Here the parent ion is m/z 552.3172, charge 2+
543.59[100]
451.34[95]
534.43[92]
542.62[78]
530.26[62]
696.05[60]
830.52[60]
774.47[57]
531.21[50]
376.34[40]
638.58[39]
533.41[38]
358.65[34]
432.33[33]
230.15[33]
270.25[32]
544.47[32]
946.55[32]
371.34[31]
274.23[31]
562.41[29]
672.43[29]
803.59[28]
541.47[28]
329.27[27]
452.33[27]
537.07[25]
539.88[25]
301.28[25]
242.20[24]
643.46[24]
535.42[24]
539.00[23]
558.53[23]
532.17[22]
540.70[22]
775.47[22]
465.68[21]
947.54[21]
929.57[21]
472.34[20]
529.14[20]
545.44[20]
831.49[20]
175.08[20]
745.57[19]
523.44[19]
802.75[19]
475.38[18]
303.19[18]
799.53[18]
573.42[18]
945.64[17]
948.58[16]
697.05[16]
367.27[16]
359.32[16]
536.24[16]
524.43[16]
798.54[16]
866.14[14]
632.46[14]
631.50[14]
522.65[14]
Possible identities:
1. [TMT6plex]-LEAETGVR, fairly confident
Molecular formula: C44[13C]4H83N12[15N]O16
Calculated mass: 1102.6185 Da
Precursor mass error: +1.2 ppm
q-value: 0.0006
Protein: Ferric uptake regulator, FUR family (Synpcc7942_1803, Q31M86)
Precursor neutral mass: 1102.620 Da
Ions assigned:
175.08,y1 +R
274.23,y2 +V
432.33,y4 +TG
632.46,y6 +AE
472.34,b2 +[TMT6plex]-LE
672.43,b4 +AE
830.52,b6 +TG
929.57,b7 +V
543.59,parent-H2O^2+
831.49,b6 isotope

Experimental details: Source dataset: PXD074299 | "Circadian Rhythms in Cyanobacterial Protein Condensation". Species sampled: Synechococcus elongatus PCC 7942 = FACHB-805. Protease for the digest: trypsin. Instrument: Orbitrap Fusion Lumos; fragmentation: CID. Fragment tolerance: 0.5 m/z.